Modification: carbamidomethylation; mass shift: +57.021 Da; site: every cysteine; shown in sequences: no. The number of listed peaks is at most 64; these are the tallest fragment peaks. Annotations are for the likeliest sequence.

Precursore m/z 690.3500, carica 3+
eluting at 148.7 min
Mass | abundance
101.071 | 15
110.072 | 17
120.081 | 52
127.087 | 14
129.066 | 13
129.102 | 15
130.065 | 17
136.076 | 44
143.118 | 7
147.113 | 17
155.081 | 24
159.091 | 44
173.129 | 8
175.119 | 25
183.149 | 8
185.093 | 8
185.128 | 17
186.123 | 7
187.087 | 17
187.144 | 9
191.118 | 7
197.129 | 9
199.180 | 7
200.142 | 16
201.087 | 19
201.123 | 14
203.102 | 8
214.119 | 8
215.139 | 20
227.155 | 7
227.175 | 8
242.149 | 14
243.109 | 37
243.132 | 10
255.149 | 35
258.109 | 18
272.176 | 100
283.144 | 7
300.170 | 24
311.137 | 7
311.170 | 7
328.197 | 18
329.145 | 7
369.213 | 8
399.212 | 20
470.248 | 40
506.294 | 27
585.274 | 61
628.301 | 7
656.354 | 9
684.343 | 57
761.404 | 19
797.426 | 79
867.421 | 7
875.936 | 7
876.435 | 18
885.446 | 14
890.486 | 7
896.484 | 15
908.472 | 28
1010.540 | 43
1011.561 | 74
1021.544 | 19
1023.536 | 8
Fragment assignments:
175.119	y1
399.212	y3
470.248	y4
585.274	y5
684.343	y6
797.426	y7
1010.540	y9
656.354	y12^2
885.446	y16^2
300.170	b2
876.435	y16-H2O^2
272.176	a2
173.129	internal TV-CO
185.093	internal TT-H2O
186.123	internal VN-CO
201.087	internal EA
201.123	internal TV
203.102	internal TT
214.119	internal VN
215.139	internal IQ[+0.9840]-CO
243.132	internal IQ[+0.9840]
110.072	imm(H)
159.091	imm(W)
Best match: WIQ[+0.9840]EAETTVNVLVDASHR (prob. 0.90) or WIQEAETTVNVLVDASHR isolated at M+1 (prob. 0.05)
Molecular formula: C90H141N25O31 | Calculated mass: 2068.0225 Da | Precursor error: +2.7 ppm | Intensity explained: 48% | From protein: Utrophin (UTRN, P46939) | Location: 2458-2475 | Neutral mass: 2068.028 Da | Order not fixed by the main ion series: W1-I2, Q3-E6, T7-V9, N10-V11, S16-H17

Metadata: Derived from Homo sapiens. Sample details: material: prostate tissue, formalin-fixed paraffin-embedded; method: Super-SILAC spike-in standard, SAX fractionation, Q Exactive; extract: whole cell protein extract, FASP digest. The digesting enzyme was trypsin. Ions fragmented via HCD.